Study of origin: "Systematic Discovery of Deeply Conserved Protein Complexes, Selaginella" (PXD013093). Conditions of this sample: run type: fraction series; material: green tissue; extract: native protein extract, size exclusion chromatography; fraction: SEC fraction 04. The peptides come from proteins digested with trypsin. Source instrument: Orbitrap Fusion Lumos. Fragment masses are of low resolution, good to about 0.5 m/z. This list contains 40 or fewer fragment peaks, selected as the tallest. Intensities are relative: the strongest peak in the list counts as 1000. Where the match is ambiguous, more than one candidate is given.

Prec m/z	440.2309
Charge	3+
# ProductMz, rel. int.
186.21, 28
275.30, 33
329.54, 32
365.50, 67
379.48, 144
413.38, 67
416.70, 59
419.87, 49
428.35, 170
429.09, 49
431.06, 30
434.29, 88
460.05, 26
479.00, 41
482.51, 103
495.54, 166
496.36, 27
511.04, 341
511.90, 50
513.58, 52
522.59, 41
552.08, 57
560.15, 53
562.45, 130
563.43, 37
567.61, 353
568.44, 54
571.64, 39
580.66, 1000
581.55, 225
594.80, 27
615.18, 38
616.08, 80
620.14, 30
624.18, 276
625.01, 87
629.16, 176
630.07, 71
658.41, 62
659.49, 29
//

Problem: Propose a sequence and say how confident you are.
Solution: {"AERPGFVQASEK": "99%"}

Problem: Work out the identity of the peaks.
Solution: 511.04 b5 | 624.18 y11^2 | 379.48 b7^2 | 562.45 y5 | 434.29 y4 | 658.41 b6 | 511.90 b5 isotope | 479.00 b9^2 | 563.43 y5 isotope | 659.49 b6 isotope

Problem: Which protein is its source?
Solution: Adenylyl cyclase-associated protein (SELMODRAFT_175612, D8RZC6), residues 317 to 328 (other genes whose proteins hold it: 1).

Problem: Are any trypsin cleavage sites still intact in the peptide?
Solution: Missed cleavages: none.